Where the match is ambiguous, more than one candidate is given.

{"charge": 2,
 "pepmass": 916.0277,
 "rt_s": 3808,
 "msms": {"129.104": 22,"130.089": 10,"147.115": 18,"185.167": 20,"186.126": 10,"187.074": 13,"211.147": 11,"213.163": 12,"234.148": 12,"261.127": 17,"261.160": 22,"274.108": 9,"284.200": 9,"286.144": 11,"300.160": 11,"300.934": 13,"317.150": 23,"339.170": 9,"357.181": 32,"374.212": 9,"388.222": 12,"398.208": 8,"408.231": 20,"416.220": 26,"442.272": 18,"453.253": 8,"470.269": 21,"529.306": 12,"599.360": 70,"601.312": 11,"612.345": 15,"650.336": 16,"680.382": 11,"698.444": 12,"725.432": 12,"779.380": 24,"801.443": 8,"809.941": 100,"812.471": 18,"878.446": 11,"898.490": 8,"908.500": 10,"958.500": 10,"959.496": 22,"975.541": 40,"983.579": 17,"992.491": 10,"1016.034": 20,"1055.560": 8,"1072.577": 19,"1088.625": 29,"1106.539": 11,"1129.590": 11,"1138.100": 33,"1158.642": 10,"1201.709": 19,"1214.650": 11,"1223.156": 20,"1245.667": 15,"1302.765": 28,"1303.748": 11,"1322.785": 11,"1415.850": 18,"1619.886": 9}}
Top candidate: TTNVLTLIYNVPNQLK
How sure: probable
PTMs: none
Elemental formula: C83H139N21O25
Precursor mass error: +8.6 ppm
Precursor neutral mass: 1830.041 Da
Identified fragments: 129.10 = y_1-18, 130.09 = y_1-17, 147.12 = y_1, 317.15 = b_3, 388.22 = a_4, 398.21 = b_4-18, 416.22 = b_4, 453.25 = int. PNQL, 529.31 = b_5, 599.36 = y_5, 612.35 = b_6-18, 725.43 = b_7-18, 812.47 = y_7, 975.54 = y_8, 1088.63 = y_9, 1201.71 = y_10, 1302.77 = y_11, 1415.85 = y_12
Likely co-fragmented peptide: ADLGLMLLRPELSDLNNVENQFNK, 3+, precursor 915.16. Ions: 187.07 = b_2, 261.16 = y_2, 300.16 = b_3, 357.18 = b_4, 408.23 = y_3, 470.27 = b_5, 601.31 = b_6, 650.34 = y_5, 779.38 = y_6, 878.45 = y_7, 983.58 = b_9, 992.49 = y_8, 1106.54 = y_9

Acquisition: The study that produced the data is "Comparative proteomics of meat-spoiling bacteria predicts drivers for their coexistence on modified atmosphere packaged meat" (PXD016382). The proteins underwent trypsin digestion. Instrument: Q Exactive HF-X (fragmentation by HCD).